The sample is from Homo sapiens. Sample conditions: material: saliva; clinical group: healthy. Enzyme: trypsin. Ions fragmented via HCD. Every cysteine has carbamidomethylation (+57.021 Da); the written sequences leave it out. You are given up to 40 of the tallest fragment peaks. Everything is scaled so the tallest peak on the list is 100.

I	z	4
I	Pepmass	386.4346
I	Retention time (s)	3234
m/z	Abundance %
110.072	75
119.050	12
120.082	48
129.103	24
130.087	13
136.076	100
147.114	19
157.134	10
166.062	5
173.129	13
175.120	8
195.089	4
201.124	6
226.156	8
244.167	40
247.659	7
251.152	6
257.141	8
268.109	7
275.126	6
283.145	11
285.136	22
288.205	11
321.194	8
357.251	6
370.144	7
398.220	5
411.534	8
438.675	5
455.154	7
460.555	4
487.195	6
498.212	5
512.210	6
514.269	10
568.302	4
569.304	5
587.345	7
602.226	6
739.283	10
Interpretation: YFHHN(deam)SDFHIPK
Probability correct: 0.99
Could also be: none
Mods: deamidation on N5
Elemental formula: C73H95N19O19
Monoisotopic mass: 1541.7052 Da
Error: +2.7 ppm
Share of listed intensity explained: 75%
Protein match: Low affinity immunoglobulin gamma Fc region receptor III-B (FCGR3B, O75015)
Protein positions: 150-161
Taxon: Homo sapiens
Measured neutral mass: 1541.709 Da
Assigned peaks:
110.072  imm. H
120.082  imm. F
129.103  y1-H2O
130.087  y1-NH3
136.076  imm. Y
147.114  y1
226.156  y2-H2O
244.167  y2
247.659  y4^2+
251.152  internal HI
257.141  internal FH-CO
275.126  internal HH
283.145  a2
285.136  internal FH
321.194  y5^2+
357.251  y3
398.220  internal FHI
411.534  y10^3+
455.154  internal HN(deam)SD
460.555  y11^3+
487.195  internal SDFH